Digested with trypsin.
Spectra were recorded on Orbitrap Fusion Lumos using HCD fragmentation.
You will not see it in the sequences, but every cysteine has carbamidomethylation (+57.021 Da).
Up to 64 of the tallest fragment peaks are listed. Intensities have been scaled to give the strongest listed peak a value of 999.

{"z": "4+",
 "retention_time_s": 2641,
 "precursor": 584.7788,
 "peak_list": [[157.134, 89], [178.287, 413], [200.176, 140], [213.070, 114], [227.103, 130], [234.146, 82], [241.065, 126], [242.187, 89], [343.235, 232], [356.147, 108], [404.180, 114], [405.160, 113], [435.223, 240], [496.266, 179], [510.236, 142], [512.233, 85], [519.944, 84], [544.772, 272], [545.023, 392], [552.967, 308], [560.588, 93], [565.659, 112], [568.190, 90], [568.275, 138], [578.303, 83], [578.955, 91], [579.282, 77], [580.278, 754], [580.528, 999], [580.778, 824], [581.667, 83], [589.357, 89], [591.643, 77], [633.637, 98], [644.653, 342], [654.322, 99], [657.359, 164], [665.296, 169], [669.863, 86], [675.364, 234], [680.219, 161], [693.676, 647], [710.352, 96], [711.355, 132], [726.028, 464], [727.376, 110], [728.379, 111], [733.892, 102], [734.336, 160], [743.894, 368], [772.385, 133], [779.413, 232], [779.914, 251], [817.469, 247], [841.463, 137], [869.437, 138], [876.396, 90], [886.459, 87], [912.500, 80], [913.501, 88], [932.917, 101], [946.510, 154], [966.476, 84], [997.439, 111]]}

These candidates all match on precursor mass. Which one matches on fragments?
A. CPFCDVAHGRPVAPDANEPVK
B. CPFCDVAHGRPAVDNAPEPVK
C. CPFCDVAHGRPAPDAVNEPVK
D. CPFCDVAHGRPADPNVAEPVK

A

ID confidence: very high
Marked peaks:
580.53 → parent-NH3 4+
580.78 → parent-NH3 4+ isotope
580.28 → parent-H2O 4+
693.68 → y19 3+
726.03 → y20 3+
545.02 → y20 4+ isotope
743.89 → y14 2+
644.65 → y18 3+
552.97 → y16 3+
544.77 → y20 4+
779.91 → y15 2+ isotope
435.22 → y8 2+
675.36 → y13 2+
779.41 → y15 2+
343.24 → y3
496.27 → y14 3+
665.30 → b18 3+
657.36 → y6
680.22 → b5
734.34 → b13 2+
869.44 → y8
772.39 → y7
227.10 → internal EP
405.16 → b3
997.44 → b18 2+
932.92 → b17 2+
560.59 → b15 3+
886.46 → y17 2+
519.94 → y15 3+
966.48 → y18 2+